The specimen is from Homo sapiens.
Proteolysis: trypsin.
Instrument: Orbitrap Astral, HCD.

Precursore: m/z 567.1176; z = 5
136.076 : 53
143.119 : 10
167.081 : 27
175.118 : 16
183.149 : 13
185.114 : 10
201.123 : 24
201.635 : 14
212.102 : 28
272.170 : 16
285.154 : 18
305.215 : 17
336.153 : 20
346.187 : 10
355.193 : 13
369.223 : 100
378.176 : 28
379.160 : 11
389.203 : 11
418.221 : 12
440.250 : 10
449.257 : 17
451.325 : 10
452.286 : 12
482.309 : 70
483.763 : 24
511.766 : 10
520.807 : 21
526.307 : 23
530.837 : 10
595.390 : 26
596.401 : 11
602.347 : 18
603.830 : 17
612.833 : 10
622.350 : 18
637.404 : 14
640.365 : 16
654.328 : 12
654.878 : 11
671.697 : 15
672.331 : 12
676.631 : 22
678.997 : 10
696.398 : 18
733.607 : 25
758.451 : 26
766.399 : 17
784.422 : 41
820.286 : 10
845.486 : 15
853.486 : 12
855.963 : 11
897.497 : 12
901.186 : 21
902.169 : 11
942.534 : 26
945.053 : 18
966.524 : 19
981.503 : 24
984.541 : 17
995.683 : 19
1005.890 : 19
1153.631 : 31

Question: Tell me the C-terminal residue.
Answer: R, arginine.

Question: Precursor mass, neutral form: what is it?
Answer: 2830.552 Da [(m/z − 1.00728) × 5].

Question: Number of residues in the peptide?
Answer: 24 residues.

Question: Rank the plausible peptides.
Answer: [TMTpro]-FSTSGLSISGLNPLPNPSYLLPPR
Assignment confidence: 0.99

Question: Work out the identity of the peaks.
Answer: 136.076 -> Imm-Y | 175.118 -> y1+ | 185.114 -> y3++ | 201.123 -> int LS | 212.102 -> int NP | 272.170 -> y2+ | 285.154 -> int GLN | 305.215 -> whole tag | 369.223 -> y3+ | 452.286 -> b1+ | 482.309 -> y4+ | 595.390 -> y5+ | 622.350 -> b3-H2O+ | 640.365 -> b3+ | 672.331 -> int PNPSYL | 758.451 -> y6+ | 766.399 -> b5-H2O+ | 784.422 -> b5+ | 845.486 -> y7+ | 897.497 -> b6+ | 942.534 -> y8+ | 966.524 -> b7-H2O+ | 984.541 -> b7+ | 1153.631 -> y10+

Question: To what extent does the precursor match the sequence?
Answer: With a calculated m/z of 567.1184, the error comes to -1.3 ppm.

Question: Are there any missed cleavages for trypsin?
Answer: There are none.

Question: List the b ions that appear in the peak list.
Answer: b1, b3, b5, b6 and b7.